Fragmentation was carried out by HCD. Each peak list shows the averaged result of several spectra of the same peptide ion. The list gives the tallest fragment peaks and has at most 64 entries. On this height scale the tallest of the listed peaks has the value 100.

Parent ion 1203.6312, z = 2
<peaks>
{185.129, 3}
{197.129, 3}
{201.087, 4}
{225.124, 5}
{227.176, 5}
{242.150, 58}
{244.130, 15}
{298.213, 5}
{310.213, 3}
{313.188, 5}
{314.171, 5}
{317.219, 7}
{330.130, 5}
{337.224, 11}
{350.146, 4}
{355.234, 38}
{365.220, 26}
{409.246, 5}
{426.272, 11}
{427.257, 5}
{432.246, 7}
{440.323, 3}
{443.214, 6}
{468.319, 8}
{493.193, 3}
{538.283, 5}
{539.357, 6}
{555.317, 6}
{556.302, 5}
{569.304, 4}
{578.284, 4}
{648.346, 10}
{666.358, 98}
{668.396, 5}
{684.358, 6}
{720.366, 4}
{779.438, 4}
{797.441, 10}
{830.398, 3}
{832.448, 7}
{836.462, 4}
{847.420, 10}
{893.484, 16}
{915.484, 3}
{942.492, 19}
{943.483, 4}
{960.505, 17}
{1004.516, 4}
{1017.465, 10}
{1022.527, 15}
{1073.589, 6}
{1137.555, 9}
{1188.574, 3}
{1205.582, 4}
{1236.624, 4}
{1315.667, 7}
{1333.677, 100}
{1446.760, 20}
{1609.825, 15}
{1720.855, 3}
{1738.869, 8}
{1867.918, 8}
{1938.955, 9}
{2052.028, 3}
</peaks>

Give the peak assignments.
LA internal 185.129, PV internal 197.129, AE internal 201.087, b2-NH3 225.124, IL internal 227.176, b2 242.150, ILA internal 298.213, LPV internal 310.213, LAE internal 314.171, y3 317.219, AEE internal 330.130, b3-H2O 337.224, PHD internal 350.146, b3 355.234, QILA internal 426.272, ILAE internal 427.257, y4 432.246, a4 440.323, LAEE internal 443.214, b4 468.319, AEEY internal 493.193, b5 539.357, y5 569.304, y6-H2O 648.346, y6 666.358, b6 668.396, y7 779.438, b7 797.441, y8 836.462, y9 893.484, b8-H2O 942.492, b8-NH3 943.483, b8 960.505, y10-H2O 1004.516, y10 1022.527, b9 1073.589, y11 1137.555, y12 1236.624, y13-H2O 1315.667, y13 1333.677, y14 1446.760, y15 1609.825, y16-H2O 1720.855, y16 1738.869, y17 1867.918, y18 1938.955, y19 2052.028

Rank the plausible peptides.
1) LQILAEEYLPVDEGGIPHDGLK, 99%

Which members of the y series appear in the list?
y3, y4, y5, y6, y7, y8, y9, y10, y11, y12, y13, y14, y15, y16, y17, y18 and y19.

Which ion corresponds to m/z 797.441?
Peak at m/z 797.441, assigned b7: the first 7 residues (LQILAEE), charge 1+.

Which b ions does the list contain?
b2, b3, b4, b5, b6, b7, b8 and b9.

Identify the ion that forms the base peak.
At m/z 1333.677 the ion is y13, which denotes the last 13 residues (PVDEGGIPHDGLK), charge 1+.